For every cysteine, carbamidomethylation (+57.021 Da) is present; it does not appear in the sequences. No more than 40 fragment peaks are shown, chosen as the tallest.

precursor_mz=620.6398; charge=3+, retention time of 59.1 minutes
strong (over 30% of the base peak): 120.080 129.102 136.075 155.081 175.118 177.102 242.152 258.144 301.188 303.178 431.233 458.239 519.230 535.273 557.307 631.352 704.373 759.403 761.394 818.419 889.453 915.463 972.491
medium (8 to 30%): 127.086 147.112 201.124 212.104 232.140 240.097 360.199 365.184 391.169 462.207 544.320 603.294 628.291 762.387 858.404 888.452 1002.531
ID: SGLYQGAGGPGPGGFGAQGPK 0.99
Chemical formula: C82H122N24O26; Monoisotopic mass: 1858.8962 Da; Precursor mass error: +0.7 ppm; Cleavages seen: 10 of 20; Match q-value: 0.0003; Organism: Homo sapiens; Peptide ends: one end was not made by the enzyme; Order taken from the database: S1-L3, Y4-G9, G16-Q18, G19-P20
Peak identities:
818.419  y_9
136.075  immonium Y
915.463  y_10
120.080  immonium F
458.239  y_10(2+)
557.307  y_6
761.394  y_8
535.273  y_12(2+)
129.102  y_1-H2O
972.491  y_11
258.144  b_3
704.373  y_7
301.188  y_3
155.081  int(GP)
212.104  int(GGP)
127.086  int(GP-CO)
147.112  y_1

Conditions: The sample originates from Homo sapiens. Sample details: material: L-PRF conditioned medium; extract: conditioned medium, 3 kDa ultrafiltration. Proteins were subjected to digestion with trypsin. Which instrument and fragmentation? LTQ Orbitrap Elite and HCD.